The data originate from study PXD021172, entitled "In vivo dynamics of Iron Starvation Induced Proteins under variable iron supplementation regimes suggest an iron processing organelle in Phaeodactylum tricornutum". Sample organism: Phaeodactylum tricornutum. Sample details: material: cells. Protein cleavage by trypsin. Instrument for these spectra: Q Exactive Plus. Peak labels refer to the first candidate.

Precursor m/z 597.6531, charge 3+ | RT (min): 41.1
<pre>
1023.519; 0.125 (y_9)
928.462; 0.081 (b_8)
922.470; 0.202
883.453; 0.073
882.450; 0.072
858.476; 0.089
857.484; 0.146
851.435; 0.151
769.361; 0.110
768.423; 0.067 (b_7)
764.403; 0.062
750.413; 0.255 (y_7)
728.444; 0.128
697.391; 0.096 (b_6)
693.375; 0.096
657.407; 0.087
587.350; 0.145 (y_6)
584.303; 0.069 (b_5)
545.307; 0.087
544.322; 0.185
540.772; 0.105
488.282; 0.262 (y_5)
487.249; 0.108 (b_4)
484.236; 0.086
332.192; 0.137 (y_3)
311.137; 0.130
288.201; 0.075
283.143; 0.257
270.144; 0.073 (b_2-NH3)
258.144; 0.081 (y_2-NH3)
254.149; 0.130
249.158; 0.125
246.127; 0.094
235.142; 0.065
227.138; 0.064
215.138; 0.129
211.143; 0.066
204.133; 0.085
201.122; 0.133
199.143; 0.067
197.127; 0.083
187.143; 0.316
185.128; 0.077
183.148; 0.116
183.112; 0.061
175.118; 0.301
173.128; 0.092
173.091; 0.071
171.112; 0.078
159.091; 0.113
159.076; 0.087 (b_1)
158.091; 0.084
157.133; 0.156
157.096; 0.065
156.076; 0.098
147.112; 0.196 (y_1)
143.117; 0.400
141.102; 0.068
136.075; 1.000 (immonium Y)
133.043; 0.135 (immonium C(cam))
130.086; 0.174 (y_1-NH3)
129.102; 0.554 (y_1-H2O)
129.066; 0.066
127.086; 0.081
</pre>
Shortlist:
* [Carbamidomethyl]-TKAEPLAC[Carbamidomethyl]IYVGVGQK [80%]
Observed mass: 1789.937 Da